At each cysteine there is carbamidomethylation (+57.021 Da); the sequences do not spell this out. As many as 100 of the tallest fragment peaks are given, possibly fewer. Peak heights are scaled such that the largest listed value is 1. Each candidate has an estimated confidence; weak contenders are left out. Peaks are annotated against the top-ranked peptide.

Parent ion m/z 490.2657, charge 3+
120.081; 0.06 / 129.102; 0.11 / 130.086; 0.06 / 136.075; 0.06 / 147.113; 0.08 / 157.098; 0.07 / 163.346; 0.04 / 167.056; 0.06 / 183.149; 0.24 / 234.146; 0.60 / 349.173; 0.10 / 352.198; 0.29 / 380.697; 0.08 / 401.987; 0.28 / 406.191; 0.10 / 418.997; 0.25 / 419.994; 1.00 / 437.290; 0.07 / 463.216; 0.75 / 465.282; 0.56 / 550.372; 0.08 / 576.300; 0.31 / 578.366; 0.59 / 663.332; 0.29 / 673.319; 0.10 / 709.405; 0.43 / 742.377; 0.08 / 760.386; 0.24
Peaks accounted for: {"y5": 463.22, "y2": 234.15, "b5": 578.37, "b4": 465.28, "b6": 709.41, "y6": 576.30, "b3": 352.20, "y7": 663.33, "y8": 760.39, "y1-H2O": 129.10, "y4": 406.19, "y3": 349.17, "y1": 147.11, "a5": 550.37, "y8^2": 380.70, "y8-H2O": 742.38, "a4": 437.29, "y1-NH3": 130.09}
Likeliest peptide: LTHLLMPSLGGN[Deamidated]SK
Certainty: 0.99
Not ruled out: none in contention
PTMs: deamidation on N12
Formula: C64H109N17O20S
Theoretical neutral mass: 1467.7756 Da
Precursor mass error: -0.2 ppm
Intensity explained: 69%
Backbone bonds with an ion: 11 of 13
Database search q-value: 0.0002
Measured neutral mass: 1467.775 Da
Order taken from the database: L1-H3

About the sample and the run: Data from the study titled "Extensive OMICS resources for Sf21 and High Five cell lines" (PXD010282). Species listed for the study: Spodoptera frugiperda and Trichoplusia ni. Experimental condition: strain: High Five; material: cells; extract: tryptic peptides, high pH reversed-phase prefractionated; method: MaxQuant Andromeda peak list, HCD FTMS. Protease: trypsin. Processing: isotope clusters collapsed and converted to charge 1; other peaks left as measured.